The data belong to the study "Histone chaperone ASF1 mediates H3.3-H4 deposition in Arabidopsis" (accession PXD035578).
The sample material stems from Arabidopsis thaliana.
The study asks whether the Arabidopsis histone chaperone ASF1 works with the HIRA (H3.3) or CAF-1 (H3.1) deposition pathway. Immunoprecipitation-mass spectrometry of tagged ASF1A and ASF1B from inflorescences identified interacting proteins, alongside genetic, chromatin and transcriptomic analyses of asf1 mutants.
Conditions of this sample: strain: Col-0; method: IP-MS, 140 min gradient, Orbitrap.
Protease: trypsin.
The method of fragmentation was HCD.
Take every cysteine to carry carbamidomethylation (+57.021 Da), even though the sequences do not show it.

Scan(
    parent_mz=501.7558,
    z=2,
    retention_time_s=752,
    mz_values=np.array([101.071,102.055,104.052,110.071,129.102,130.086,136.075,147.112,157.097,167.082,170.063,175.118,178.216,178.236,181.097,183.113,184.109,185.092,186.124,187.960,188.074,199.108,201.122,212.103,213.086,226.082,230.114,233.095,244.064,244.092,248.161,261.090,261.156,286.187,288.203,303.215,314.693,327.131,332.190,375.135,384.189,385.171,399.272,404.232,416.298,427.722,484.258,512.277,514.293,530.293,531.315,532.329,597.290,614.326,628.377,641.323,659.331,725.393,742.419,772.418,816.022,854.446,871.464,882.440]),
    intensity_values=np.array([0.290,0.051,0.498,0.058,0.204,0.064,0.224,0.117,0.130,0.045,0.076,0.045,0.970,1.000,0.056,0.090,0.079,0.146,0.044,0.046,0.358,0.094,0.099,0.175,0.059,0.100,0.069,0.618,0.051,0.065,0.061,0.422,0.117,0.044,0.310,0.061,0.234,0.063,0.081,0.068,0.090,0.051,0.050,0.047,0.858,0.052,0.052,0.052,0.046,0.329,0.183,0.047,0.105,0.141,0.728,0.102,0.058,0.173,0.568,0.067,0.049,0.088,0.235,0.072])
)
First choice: MENPDLRK
ID confidence: 99%
Calculated monoisotopic mass: 1001.4964 Da | Precursor mass error: +0.6 ppm | Bonds covered: 6 of 7 | Residues the ladder does not order: P4-D5
Fragment matches:
102.055 E immonium
104.052 M immonium
129.102 y1-H2O
130.086 y1-NH3
147.112 y1
184.109 int NP-CO
185.092 int PD-CO
212.103 int NP
213.086 int PD
226.082 int EN-H2O
233.095 a2
244.092 int EN
261.090 b2
286.187 y2-NH3
303.215 y2
314.693 y5^2+
327.131 int NPD
375.135 b3
399.272 y3-NH3
416.298 y3
427.722 y7-NH3^2+
514.293 y4-NH3
628.377 y5
725.393 y6-NH3
742.419 y6
871.464 y7